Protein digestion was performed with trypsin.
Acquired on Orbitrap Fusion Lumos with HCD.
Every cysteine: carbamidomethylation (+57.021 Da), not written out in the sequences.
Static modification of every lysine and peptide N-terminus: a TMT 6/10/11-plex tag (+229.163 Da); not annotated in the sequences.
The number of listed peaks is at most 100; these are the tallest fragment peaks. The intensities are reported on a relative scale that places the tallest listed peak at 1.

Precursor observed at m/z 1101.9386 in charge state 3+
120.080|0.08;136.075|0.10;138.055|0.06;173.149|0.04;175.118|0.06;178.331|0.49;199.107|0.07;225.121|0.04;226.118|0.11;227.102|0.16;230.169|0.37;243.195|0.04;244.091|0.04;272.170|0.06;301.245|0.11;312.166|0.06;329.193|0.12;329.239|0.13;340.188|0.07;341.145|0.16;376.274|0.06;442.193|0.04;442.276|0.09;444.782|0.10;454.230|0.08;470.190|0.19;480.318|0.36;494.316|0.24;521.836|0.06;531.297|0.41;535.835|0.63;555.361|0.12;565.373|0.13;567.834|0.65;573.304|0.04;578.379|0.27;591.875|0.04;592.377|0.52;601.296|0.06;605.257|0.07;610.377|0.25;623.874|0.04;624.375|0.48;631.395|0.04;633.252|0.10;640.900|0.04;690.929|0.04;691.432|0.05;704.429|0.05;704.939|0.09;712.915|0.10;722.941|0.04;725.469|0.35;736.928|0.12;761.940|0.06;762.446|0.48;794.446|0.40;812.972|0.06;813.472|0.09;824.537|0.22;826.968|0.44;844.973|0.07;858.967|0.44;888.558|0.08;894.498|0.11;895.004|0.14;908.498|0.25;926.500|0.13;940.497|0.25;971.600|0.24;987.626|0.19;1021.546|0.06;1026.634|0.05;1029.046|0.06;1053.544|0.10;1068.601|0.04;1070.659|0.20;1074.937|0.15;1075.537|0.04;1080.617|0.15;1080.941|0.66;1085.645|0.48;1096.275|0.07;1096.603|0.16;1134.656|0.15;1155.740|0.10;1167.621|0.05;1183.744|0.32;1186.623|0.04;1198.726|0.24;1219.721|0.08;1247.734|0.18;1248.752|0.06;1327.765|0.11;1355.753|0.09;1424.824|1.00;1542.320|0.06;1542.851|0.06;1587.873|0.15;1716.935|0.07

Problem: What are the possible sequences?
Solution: {"VSDKVM[+15.9949]IPQDEYPEINFVGLLIGPR": 0.99}

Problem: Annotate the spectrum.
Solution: y13 = 1424.82, b6++ = 567.83, y10 = 1085.65, b7++ = 624.38, b11++ = 858.97, b3 = 531.30, b10++ = 794.45, intact tag = 230.17, y7 = 725.47, b7-CH4SO = 1183.74, b12++ = 940.50, b5++ = 494.32, y9 = 971.60, y11 = 1198.73, y8 = 824.54, b6-CH4SO = 1070.66, b5 = 987.63, int. PQDE = 470.19, b7 = 1247.73, int. PQD = 341.15, int. PE = 227.10, parent-NH3+++ M+1 = 1096.60, b6 = 1134.66, b10 = 1587.87, b1 = 329.24, y3 = 329.19, b9++ = 736.93, y5 = 555.36, a1 = 301.25, int. PQ = 226.12, y12 = 1327.77, immonium Y = 136.08, b14++ = 1053.54, b4++ = 444.78, int. PQDEY = 633.25, y13++ = 712.92, y4 = 442.28, int. IPQD = 454.23, b4 = 888.56, immonium F = 120.08, b11 = 1716.94, int. PE-CO = 199.11, parent-NH3+++ = 1096.28, int. PEI = 340.19, y1 = 175.12, int. PEINF = 601.30, y2 = 272.17, y3-NH3 = 312.17, y18++ = 1029.05, int. QD = 244.09

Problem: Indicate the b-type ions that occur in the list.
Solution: b1, b3, b4, b5, b6, b7, b9, b10, b11, b12 and b14.

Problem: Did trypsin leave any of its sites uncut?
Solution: 1 (after K4).

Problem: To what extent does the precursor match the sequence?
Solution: Calculated m/z 1101.9403 implies an error of -1.5 ppm.